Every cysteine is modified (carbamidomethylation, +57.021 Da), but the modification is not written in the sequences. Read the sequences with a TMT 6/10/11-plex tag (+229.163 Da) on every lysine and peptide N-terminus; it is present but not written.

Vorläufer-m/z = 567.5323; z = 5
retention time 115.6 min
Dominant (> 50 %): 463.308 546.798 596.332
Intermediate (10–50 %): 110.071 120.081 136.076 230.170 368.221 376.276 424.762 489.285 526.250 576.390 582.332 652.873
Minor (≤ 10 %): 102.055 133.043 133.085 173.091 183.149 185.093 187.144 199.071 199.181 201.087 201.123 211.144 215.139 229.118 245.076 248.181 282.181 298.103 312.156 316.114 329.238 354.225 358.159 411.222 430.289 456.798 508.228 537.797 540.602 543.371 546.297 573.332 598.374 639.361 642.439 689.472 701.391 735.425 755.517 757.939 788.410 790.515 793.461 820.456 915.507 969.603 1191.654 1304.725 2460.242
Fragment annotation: y1+ +K (376.28) | y2+ +S (463.31) | y3+ +L (576.39) | y4+ +I (689.47) | y5+ +T (790.52) | b1+ +V (329.24) | b4+ +PTA (598.37) | b5+ +H (735.43) | b5++ (368.22) | b6++ +L (424.76) | b7++ +E (489.29) | b8++ +D (546.80) | b9+ +V (1191.65) | b9++ (596.33) | b10+ +L (1304.73) | b10++ (652.87) | b11++ +P (701.39) | b12++ +L (757.94) | b13++ +A (793.46) | b15++ +ED (915.51) | b8-H2O++ (537.80) | int. TA (173.09) | int. LP-CO (183.15) | int. IT-CO (187.14) | int. AE (201.09) | int. LS (201.12) | int. LP (211.14) | int. IT (215.14) | int. DI (229.12) | int. ED (245.08) | int. PLA (282.18) | int. AED-H2O (298.10) | int. AED (316.11) | int. LED (358.16) | int. PLAE (411.22) | int. PLAED (526.25) | imm E (102.06) | imm H (110.07) | whole tag (230.17)
Best match: VPTAHLEDVLPLAEDITTILSK
Probability correct: 99%
Calculated mass: 2832.6254 Da
Precursor mass error: -0.1 ppm
Precursor neutral mass: 2832.625 Da
Residues whose order the peaks leave open: P2-A4, E14-D15, I16-T17

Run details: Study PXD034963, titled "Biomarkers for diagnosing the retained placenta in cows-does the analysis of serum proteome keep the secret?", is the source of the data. This one is from Bos taurus. Recorded for this sample: material: serum; time: 12-24 h after calving; mixed groups: retained placenta and physiologic puerperium samples plus pooled internal standard. Enzyme used for proteolysis: trypsin. Run on Q Exactive.